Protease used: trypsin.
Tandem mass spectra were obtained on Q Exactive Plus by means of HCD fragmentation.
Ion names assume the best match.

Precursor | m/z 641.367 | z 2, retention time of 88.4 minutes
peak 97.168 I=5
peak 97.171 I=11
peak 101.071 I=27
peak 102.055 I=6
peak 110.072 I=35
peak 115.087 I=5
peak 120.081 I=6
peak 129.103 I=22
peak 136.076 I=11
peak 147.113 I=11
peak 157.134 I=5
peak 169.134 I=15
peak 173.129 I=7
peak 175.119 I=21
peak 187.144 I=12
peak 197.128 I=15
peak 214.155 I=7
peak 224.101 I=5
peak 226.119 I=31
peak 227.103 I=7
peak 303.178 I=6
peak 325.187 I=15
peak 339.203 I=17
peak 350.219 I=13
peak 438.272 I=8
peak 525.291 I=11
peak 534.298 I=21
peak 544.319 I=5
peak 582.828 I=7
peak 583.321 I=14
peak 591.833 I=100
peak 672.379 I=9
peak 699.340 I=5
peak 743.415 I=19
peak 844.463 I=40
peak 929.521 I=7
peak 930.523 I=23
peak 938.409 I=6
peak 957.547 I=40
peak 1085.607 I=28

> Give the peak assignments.
y1 = 175.119, y4 = 544.319, y5 = 672.379, y6 = 743.415, y7 = 844.463, y8 = 957.547, y9 = 1085.607, y10^2+ = 591.833, b2 = 197.128, b3 = 325.187, b4 = 438.272, y9-18^2+ = 534.298, y10-18^2+ = 582.828, y10-17^2+ = 583.321, a2 = 169.134, PQ internal = 226.119, PQL internal = 339.203, immonium Q = 101.071

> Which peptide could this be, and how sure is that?
#1 VPQLTAQQQLR (confidence 99%)

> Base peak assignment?
The annotation at m/z 591.833 is y10^2+, which stands for the last 10 residues (PQLTAQQQLR), charge 2+.

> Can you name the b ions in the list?
b2, b3 and b4.